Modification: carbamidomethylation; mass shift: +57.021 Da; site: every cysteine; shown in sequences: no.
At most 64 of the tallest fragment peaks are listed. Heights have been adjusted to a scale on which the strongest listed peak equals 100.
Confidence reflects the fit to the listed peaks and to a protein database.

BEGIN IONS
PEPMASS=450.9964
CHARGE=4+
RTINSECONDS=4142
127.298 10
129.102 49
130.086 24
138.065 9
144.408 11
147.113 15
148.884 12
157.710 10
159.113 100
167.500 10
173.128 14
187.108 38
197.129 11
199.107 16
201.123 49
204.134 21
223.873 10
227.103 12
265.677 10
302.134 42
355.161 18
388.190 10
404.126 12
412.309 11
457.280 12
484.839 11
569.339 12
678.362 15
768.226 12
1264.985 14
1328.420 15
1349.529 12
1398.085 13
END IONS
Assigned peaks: 147.11 = y1, 204.13 = y2, 159.11 = y3²⁺, 678.36 = y6, 187.11 = b2, 302.13 = b3, 129.10 = y1-H2O, 130.09 = y1-NH3, 355.16 = int PEQ
Matches: {"SVDIPEQIQLHSHLGK": 0.90}
Elemental formula: C79H129N23O25 | Calculated mass: 1799.9530 Da | Error: +1.9 ppm | Backbone bonds with an ion: 6 of 15 | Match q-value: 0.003 | Taxon: Sparus aurata | Measured neutral mass: 1799.956 Da

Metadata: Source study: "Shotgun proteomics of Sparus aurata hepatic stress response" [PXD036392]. Organism of origin: Sparus aurata. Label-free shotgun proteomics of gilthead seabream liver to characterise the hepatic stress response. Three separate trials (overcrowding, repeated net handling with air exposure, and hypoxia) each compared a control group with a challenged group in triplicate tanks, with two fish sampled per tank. Liver proteins extracted in urea/thiourea/CHAPS, cleaned up, SP3 digestion with Trypsin/LysC; 500 ng peptides on nanoLC (50 cm C18 EASY-Spray) coupled to Q Exactive, positive-mode DDA top-10 HCD, label-free. Conditions of this sample: material: liver; trial: net handling; time: 45 days. The protease used was trypsin. Acquisition instrument: Q Exactive.